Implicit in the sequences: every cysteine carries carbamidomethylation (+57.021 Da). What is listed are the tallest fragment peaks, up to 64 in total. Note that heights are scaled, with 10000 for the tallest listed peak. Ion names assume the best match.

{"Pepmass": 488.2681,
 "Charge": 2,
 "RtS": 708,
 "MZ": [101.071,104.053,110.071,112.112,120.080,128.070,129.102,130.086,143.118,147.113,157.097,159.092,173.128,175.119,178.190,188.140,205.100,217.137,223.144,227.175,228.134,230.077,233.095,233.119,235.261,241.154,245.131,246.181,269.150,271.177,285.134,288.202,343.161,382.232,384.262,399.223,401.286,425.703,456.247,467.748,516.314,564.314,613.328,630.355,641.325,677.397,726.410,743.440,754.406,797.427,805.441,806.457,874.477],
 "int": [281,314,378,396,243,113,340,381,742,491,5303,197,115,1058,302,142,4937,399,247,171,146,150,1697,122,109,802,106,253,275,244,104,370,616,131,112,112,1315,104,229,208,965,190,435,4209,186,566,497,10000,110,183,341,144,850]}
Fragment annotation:
* 175.12 = y_1 +R
* 288.20 = y_2 +L
* 401.29 = y_3 +L
* 516.31 = y_4 +D
* 630.36 = y_5 +N
* 743.44 = y_6 +L
* 874.48 = y_7 +M
* 233.10 = b_2 +TM
* 271.18 = y_2-17
* 384.26 = y_3-17
* 613.33 = y_5-17
* 726.41 = y_6-17
* 205.10 = a_2
* 217.14 = ML-28 internal
* 227.18 = LL internal
* 228.13 = LN internal
* 230.08 = ND internal
* 245.13 = ML internal
* 343.16 = LND internal
* 456.25 = LNDL internal
* 104.05 = immonium M
Best match: TMLNDLLR, very high, 99%
Cleavages seen: 7 of 7
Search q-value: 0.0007
Neutral mass: 974.522 Da
Residues the ladder does not order: none

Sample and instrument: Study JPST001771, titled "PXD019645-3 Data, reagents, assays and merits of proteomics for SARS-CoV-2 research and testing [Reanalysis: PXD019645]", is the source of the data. The sample: material: cells. Cleavage enzyme: trypsin. Source instrument: Orbitrap Fusion Lumos.